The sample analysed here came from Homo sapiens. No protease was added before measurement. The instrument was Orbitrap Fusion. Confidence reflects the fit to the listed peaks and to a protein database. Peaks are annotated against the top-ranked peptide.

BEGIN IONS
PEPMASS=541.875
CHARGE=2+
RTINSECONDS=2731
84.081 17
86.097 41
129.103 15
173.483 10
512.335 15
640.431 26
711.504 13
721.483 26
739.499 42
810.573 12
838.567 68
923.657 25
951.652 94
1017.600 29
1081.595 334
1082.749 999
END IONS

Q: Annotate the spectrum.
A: 512.335 b4; 640.431 b5 +K; 739.499 b6 +V; 838.567 b7 +V; 951.652 b8 +L; 721.483 b6-H2O; 711.504 a6; 810.573 a7; 923.657 a8; 1082.749 precursor; 84.081 imm. K-NH3; 86.097 imm. L/I

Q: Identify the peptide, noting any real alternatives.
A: RLNKKVVLL
Match probability: 99%

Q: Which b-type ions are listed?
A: b4, b5, b6, b7 and b8.

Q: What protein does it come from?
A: U5 small nuclear ribonucleoprotein 200 kDa helicase (SNRNP200, O75643), residues 1400 to 1408.

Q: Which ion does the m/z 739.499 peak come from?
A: The peak at m/z 739.499 is b6: the first 6 residues (RLNKKV), charge 1+.